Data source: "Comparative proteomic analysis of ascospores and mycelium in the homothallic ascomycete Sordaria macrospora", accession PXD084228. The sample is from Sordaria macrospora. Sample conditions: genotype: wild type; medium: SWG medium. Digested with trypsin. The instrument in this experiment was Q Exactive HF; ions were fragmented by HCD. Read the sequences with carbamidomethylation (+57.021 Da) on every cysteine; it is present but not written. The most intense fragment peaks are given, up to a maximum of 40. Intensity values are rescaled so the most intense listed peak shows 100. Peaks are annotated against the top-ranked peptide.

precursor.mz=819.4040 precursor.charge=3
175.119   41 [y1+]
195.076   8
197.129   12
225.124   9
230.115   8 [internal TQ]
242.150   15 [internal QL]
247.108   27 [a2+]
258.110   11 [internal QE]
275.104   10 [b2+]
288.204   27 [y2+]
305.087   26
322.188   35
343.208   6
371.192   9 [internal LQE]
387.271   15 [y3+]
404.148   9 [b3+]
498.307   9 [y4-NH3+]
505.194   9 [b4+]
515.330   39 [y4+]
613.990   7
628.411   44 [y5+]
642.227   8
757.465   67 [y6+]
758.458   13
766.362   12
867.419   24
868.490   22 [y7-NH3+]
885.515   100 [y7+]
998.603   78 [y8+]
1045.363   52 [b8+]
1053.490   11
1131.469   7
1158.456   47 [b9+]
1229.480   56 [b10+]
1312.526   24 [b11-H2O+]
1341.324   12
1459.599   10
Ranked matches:
1. [-17.0265]-QYETCQHDLATQLQELQVIR (99%)
Molecular formula: C105H166N30O36S
Theoretical neutral mass: 2455.1802 Da
Intensity explained: 78%
Backbone bonds with an ion: 14 of 19
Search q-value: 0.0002
Protein: Transcriptional repressor Tup1 N-terminal domain-containing protein (SMACR_07111, A0A8S8ZQ94)
Protein's organism: Sordaria macrospora
Neutral mass: 2455.190 Da
Residues the ladder does not order: Q1-Y2, C5-D8, T11-Q12